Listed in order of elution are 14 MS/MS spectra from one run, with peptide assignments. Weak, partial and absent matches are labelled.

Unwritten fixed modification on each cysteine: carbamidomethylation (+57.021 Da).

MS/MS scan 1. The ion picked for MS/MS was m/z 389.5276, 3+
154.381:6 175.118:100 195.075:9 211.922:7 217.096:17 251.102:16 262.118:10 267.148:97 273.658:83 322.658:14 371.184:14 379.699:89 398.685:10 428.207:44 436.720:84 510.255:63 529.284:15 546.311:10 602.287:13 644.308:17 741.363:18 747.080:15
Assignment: FFNPDNSR[Methyl]R
Certainty: very likely, 85%
Could also be: anything else, long shot, 15%
Molecular formula: C51H75N17O15; Precursor error: -1.6 ppm; Explained intensity: 87%; Neutral mass: 1165.561 Da; Order not fixed by the main ion series: P4-D5, N6-R8
Matched peaks: {"175.118": "y1", "546.311": "y4", "273.658": "y4 2+", "379.699": "y6 2+", "436.720": "y7 2+", "510.255": "y8 2+", "529.284": "y4-NH3", "644.308": "y5-NH3", "322.658": "y5-NH3 2+", "741.363": "y6-NH3", "371.184": "y6-NH3 2+", "428.207": "y7-NH3 2+", "267.148": "a2", "262.118": "internal-FN"}

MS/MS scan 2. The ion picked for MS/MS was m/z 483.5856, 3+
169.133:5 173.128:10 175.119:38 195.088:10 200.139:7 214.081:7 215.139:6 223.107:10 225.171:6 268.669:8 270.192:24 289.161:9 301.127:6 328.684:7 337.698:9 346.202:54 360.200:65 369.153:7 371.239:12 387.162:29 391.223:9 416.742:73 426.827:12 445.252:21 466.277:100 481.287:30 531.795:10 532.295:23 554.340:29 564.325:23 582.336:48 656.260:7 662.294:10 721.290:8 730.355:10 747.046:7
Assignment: RLPNTHLVMHGSS
Certainty: near certain, 99%
Could also be: none close
Molecular formula: C61H101N21O18S; Precursor error: -0.3 ppm; Explained intensity: 66%; Neutral mass: 1447.735 Da; Order not fixed by the main ion series: R1-L2, P3-N4, H10-S13
Matched peaks: {"387.162": "y4", "730.355": "y7", "270.192": "b2", "481.287": "b4", "582.336": "b5", "360.200": "b6 2+", "416.742": "b7 2+", "466.277": "b8 2+", "531.795": "b9 2+", "369.153": "y4-H2O", "175.119": "b3-H2O 2+", "564.325": "b5-H2O", "554.340": "a5", "195.088": "internal-HG"}

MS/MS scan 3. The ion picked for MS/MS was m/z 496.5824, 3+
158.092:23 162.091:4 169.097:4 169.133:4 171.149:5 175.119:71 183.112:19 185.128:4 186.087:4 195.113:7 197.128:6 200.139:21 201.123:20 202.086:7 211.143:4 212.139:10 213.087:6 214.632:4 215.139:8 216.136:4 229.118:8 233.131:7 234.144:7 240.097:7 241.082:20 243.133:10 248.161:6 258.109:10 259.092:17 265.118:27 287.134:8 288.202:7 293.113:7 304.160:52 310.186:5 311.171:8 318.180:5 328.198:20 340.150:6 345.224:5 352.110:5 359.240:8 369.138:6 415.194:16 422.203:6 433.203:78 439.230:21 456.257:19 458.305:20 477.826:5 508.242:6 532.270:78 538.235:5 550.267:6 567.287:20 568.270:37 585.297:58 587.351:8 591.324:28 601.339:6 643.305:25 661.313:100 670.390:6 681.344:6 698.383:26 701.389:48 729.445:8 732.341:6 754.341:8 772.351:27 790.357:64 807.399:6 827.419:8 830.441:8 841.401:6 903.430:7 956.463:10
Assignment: KAQQELEEAE[Methyl]E[Methyl]R
Certainty: very likely, 85%
Could also be: anything else, long shot, 15%
Molecular formula: C61H102N18O25; Precursor error: -0.7 ppm; Explained intensity: 59%; Neutral mass: 1486.725 Da; Order not fixed by the main ion series: K1-A2, A9-E10
Matched peaks: {"175.119": "y1", "318.180": "y2", "532.270": "y4", "661.313": "y5", "790.357": "y6", "903.430": "y7", "200.139": "b2", "328.198": "b3", "456.257": "b4", "585.297": "b5", "698.383": "b6", "827.419": "b7", "956.463": "b8", "158.092": "y1-NH3", "643.305": "y5-H2O", "772.351": "y6-H2O", "183.112": "b2-NH3", "310.186": "b3-H2O", "311.171": "b3-NH3", "439.230": "b4-NH3", "567.287": "b5-H2O", "568.270": "b5-NH3", "681.344": "b6-NH3", "670.390": "a6", "215.139": "internal-EL-CO", "240.097": "internal-QE-H2O", "241.082": "internal-EE-H2O", "243.133": "internal-EL", "258.109": "internal-QE", "259.092": "internal-EE"}

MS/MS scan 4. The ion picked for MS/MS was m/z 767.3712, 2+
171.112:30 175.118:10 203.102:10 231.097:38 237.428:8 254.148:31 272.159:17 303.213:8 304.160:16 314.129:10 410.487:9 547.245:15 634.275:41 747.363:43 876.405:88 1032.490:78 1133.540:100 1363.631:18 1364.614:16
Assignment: no confident match
Neutral mass: 1532.728 Da

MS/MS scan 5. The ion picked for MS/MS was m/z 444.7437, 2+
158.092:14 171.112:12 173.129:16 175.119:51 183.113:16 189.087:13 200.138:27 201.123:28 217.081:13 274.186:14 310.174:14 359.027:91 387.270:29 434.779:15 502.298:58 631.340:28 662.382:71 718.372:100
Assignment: no confident match
Neutral mass: 887.473 Da

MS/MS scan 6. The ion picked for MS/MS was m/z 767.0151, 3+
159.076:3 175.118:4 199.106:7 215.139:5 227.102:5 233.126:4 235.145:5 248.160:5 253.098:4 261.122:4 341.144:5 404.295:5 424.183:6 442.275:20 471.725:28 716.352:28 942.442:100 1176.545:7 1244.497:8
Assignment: ASEEM[Oxidation]EKPYYIPENCPIGR
Certainty: likely, 80%
Could also be: ASEEMEKP[Oxidation]YYIPENCPIGR, long shot, 10%
The peaks do not settle the modification site.
Neutral mass: 2298.023 Da
Matched peaks (best match): {"175.118": "y1", "442.275": "y4", "716.352": "y6", "942.442": "y8", "471.725": "y8 2+", "159.076": "b2", "1244.497": "b10", "199.106": "internal-PE-CO", "227.102": "internal-PE", "233.126": "internal-PY-CO", "261.122": "internal-PY", "341.144": "internal-PEN", "424.183": "internal-PYY"}

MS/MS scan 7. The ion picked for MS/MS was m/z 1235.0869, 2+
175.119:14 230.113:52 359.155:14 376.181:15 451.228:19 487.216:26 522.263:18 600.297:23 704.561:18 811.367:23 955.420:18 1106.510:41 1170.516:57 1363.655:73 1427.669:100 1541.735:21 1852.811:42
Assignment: no peptide assigned
Neutral mass: 2468.159 Da

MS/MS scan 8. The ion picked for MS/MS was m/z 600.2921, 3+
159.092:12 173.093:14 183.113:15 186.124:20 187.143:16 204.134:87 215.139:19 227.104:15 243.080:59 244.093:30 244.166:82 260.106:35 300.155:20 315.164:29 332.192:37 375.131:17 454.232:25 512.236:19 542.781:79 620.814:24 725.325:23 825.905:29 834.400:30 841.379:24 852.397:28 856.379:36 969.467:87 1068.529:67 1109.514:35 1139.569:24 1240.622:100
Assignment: MQDAITAVINSSDVQGK with a sodium ion in place of a proton (+21.982 Da) (unlocalised)
Certainty: very likely, 90%
Could also be: none close
Neutral mass: 1797.854 Da
Matched peaks: {"204.134": "y2", "332.192": "y3", "856.379": "y8", "969.467": "y9", "1068.529": "y10", "1139.569": "y11", "1240.622": "y12", "620.814": "y12 2+", "834.400": "y16 2+", "260.106": "b2", "375.131": "b3", "186.124": "y2-H2O", "315.164": "y3-NH3", "825.905": "y16-NH3 2+", "243.080": "b2-NH3", "173.093": "internal-TA", "187.143": "internal-IT-CO", "215.139": "internal-IT", "244.093": "internal-QD", "300.155": "internal-DAI"}

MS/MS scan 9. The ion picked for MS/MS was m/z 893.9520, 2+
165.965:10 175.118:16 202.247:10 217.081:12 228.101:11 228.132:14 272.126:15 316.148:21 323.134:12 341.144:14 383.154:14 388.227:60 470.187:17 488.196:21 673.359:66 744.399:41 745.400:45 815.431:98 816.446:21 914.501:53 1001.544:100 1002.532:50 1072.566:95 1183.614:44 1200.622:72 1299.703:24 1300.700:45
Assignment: unidentified
Neutral mass: 1785.889 Da

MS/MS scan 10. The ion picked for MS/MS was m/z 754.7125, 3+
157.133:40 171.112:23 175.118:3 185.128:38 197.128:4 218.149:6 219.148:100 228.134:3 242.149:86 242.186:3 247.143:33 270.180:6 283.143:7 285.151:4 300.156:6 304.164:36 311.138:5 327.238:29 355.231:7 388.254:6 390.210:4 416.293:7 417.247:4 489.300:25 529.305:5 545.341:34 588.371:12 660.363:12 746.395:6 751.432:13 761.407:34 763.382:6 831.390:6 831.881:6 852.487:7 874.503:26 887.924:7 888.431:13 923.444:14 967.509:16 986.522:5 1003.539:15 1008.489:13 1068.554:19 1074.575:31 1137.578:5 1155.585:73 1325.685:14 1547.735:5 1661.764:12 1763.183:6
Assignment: not identified
Neutral mass: 2261.116 Da

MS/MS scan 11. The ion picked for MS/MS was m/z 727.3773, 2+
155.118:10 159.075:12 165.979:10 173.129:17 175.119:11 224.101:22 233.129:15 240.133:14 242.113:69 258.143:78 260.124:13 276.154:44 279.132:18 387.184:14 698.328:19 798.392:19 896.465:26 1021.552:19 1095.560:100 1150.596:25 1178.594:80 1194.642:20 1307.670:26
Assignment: ASTVAQVVGTLEEK with a sodium ion in place of a proton (+21.982 Da) (unlocalised)
Certainty: very likely, 90%
Could also be: none close
Neutral mass: 1452.740 Da
Matched peaks: {"276.154": "y2", "698.328": "y6", "896.465": "y8", "1095.560": "y10", "1194.642": "y11", "159.075": "b2", "260.124": "b3", "1178.594": "b12", "258.143": "y2-H2O", "242.113": "b3-H2O", "1150.596": "a12"}

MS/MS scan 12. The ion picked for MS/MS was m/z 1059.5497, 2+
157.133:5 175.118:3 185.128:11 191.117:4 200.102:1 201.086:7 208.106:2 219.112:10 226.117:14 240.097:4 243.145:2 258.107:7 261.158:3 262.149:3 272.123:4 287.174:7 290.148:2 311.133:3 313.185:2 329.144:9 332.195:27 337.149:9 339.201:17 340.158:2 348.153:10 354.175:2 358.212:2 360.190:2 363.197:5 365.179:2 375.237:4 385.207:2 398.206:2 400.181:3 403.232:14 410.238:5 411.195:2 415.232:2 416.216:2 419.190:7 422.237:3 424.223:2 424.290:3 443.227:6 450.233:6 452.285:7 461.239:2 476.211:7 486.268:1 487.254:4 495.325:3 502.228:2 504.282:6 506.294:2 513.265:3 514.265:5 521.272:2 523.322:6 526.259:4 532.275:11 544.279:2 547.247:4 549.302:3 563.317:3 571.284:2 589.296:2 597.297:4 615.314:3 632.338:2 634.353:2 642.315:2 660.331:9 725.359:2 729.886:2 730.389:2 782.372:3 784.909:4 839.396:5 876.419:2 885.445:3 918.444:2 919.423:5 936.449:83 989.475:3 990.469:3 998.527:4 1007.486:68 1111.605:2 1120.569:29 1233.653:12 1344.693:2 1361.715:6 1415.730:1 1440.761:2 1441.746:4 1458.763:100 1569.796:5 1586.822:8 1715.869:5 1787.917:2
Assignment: unassigned
Neutral mass: 2117.085 Da

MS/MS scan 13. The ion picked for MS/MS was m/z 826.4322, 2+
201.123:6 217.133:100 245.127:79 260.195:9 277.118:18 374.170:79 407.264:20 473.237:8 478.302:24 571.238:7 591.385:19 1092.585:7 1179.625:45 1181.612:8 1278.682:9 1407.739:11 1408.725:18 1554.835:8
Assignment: PFEVSDADTVLAFLK
Certainty: near certain, 99%
Could also be: none close
Molecular formula: C77H118N16O24; Precursor error: -0.4 ppm; Explained intensity: 91%; Neutral mass: 1650.850 Da; Order not fixed by the main ion series: P1-F2, D6-V10, L14-K15
Matched peaks: {"260.195": "y2", "407.264": "y3", "478.302": "y4", "591.385": "y5", "1092.585": "y10", "1179.625": "y11", "1278.682": "y12", "1407.739": "y13", "245.127": "b2", "374.170": "b3", "473.237": "b4", "217.133": "a2", "201.123": "internal-TV", "277.118": "internal-FE"}

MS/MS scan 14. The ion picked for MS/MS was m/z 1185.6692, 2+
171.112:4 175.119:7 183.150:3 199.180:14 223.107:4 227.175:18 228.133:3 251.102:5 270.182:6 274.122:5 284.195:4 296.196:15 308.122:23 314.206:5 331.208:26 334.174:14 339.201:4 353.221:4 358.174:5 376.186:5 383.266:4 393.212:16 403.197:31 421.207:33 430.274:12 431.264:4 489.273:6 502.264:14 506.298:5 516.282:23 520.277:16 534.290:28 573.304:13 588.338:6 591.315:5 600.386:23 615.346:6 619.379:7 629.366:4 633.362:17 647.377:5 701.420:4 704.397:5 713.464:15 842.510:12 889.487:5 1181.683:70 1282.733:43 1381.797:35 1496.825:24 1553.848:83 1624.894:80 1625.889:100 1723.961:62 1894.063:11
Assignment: LVTYGIVAGDVTPIEEIGLVGVR
Certainty: likely, 75%
Could also be: LVTYGIVAGDVTPIEEIGVIGVR, long shot, 20%
The fragments do not clearly separate these candidates.
Neutral mass: 2369.324 Da
Matched peaks (best match): {"175.119": "y1", "331.208": "y3", "430.274": "y4", "600.386": "y6", "713.464": "y7", "842.510": "y8", "1181.683": "y11", "1282.733": "y12", "1381.797": "y13", "1496.825": "y14", "1553.848": "y15", "1624.894": "y16", "1723.961": "y17", "1894.063": "y19", "314.206": "b3", "534.290": "b5", "647.377": "b6", "633.362": "y12-NH3 2+", "296.196": "b3-H2O", "516.282": "b5-H2O", "629.366": "b6-H2O", "506.298": "a5", "619.379": "a6", "171.112": "internal-GI", "228.133": "internal-VAG", "270.182": "internal-GIV", "284.195": "internal-IVA", "334.174": "internal-YGI", "383.266": "internal-IGLV", "421.207": "internal-VTYG", "1625.889": "y16 isotope"}

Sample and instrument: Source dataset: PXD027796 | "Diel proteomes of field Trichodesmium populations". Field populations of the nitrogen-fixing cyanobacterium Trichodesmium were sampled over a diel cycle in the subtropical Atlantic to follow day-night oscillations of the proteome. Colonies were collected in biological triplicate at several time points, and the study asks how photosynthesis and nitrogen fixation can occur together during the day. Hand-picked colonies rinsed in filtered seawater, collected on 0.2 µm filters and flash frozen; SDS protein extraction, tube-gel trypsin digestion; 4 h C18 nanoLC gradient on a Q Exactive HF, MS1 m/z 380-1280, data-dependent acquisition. For digestion, trypsin was used. The mass spectrometer used for acquisition was Q Exactive HF.